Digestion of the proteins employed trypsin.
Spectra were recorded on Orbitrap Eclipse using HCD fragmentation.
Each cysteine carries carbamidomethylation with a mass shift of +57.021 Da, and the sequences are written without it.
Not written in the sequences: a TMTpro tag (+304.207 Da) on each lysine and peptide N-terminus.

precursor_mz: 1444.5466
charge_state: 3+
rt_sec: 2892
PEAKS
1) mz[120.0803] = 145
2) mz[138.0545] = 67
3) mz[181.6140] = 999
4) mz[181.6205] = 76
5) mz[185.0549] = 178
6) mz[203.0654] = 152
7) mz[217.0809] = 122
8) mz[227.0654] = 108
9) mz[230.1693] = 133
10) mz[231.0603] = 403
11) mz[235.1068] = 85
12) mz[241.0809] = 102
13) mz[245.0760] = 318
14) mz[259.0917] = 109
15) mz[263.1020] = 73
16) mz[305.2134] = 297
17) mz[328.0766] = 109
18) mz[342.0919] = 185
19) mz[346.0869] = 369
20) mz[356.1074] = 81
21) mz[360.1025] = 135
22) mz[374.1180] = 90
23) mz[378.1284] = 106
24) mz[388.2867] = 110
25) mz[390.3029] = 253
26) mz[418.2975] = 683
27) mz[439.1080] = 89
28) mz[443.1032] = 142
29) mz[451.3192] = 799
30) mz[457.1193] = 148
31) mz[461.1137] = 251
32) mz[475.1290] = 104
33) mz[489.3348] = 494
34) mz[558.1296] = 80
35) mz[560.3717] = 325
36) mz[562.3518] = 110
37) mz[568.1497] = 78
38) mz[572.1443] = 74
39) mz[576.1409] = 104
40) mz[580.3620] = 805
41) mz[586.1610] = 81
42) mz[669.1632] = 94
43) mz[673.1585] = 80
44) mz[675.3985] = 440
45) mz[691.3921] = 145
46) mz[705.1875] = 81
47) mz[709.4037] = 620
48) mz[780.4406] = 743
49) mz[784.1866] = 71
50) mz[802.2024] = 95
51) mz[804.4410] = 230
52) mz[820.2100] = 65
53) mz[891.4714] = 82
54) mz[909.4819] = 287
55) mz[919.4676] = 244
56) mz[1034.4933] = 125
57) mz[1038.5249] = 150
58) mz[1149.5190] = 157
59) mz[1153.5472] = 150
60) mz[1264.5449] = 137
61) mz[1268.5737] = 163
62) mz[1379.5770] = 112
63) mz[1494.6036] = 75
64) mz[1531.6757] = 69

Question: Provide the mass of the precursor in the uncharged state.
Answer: (m/z − 1.00728) × 3 = 4330.618 Da.

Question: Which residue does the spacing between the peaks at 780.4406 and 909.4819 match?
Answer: Observed difference: 129.0413. Matching residue: glutamate (E). Residue mass: 129.0426.

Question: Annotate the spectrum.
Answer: Imm-F at 120.0803; int(DD-CO) at 203.0654; int(DE-CO) at 217.0809; int(DE-H2O) at 227.0654; int(DD) at 231.0603; int(DF-CO) at 235.1068; int(EE-H2O) at 241.0809; int(DE) at 245.0760; int(EE) at 259.0917; int(DF) at 263.1020; whole tag at 305.2134; int(DED-H2O) at 342.0919; int(DDD) at 346.0869; int(DEE-H2O) at 356.1074; int(DED) at 360.1025; int(DEE) at 374.1180; int(DDF) at 378.1284; a1 at 390.3029; b1 at 418.2975; y1 at 451.3192; int(DDDD) at 461.1137; int(DEDD) at 475.1290; b2 at 489.3348; b3 at 560.3717; y2-H2O at 562.3518; y2 at 580.3620; b4 at 675.3985; y3-H2O at 691.3921; y3 at 709.4037; y4 at 780.4406; b5 at 804.4410; y5-H2O at 891.4714; y5 at 909.4819; b6 at 919.4676; b7 at 1034.4933; y6 at 1038.5249; b8 at 1149.5190; y7 at 1153.5472; b9 at 1264.5449; y8 at 1268.5737; b10 at 1379.5770; b11 at 1494.6036

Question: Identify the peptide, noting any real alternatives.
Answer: LAADEDDDDDDEEDDDEDDDDDDFDDEEAEEK
Confidence: confident, 99%

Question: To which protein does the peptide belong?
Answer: Nucleophosmin (NPM1, P06748), residues 158 to 189.